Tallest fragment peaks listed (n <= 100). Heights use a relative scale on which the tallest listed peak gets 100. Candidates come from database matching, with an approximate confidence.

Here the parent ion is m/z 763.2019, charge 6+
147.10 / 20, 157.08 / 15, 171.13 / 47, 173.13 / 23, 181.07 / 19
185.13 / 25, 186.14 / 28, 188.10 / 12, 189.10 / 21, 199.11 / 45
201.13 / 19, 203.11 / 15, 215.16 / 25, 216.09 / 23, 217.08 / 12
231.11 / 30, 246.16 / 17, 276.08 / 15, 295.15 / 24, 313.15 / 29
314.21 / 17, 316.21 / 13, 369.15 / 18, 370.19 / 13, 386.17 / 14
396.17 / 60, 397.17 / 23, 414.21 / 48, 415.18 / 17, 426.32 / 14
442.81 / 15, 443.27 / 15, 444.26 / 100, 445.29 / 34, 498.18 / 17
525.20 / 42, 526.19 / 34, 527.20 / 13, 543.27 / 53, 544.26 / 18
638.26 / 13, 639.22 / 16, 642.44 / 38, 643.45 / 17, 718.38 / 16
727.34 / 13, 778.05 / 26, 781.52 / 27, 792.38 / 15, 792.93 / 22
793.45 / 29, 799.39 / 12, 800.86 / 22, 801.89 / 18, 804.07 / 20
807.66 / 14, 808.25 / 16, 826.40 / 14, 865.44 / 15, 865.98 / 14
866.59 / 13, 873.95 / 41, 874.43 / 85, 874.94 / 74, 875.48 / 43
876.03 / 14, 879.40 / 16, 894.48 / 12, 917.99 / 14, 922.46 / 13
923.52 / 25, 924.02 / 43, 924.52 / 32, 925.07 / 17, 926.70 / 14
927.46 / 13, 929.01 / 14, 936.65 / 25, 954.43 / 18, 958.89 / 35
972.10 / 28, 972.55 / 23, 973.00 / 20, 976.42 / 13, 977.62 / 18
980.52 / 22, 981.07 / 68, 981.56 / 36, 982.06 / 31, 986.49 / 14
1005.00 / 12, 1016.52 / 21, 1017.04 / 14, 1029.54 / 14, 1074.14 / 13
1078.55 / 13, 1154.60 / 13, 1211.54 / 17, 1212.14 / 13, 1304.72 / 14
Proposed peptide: ESNTELAEDC(cam)EIKHLGQSLDC(cam)NANVYMRPWENKVVPTVK
Est. probability: 0.90
Theoretical neutral mass: 4573.1676 Da | Backbone bonds with an ion: 5 of 38 | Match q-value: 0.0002 | From protein: Kininogen-1 (Kng1, O08677) | Organism: Mus musculus | Precursor neutral mass: 4573.168 Da | Residues whose order the peaks leave open: E1-K33, P36-T37
Labelled peaks: 147.10 -> y1+, 246.16 -> y2+, 444.26 -> y4+, 543.27 -> y5+, 642.44 -> y6+, 199.11 -> b2-H2O+, 414.21 -> b4-H2O+, 189.10 -> a2+, 874.43 -> b8+ or y22+++, 415.18 -> b4-H2O+ isotope, 445.29 -> y4+ isotope, 544.26 -> y5+ isotope, 643.45 -> y6+ isotope

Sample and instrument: Source organism: Mus musculus. Proteins were digested with trypsin. Low-resolution MS/MS; allow 0.5 m/z on fragment masses.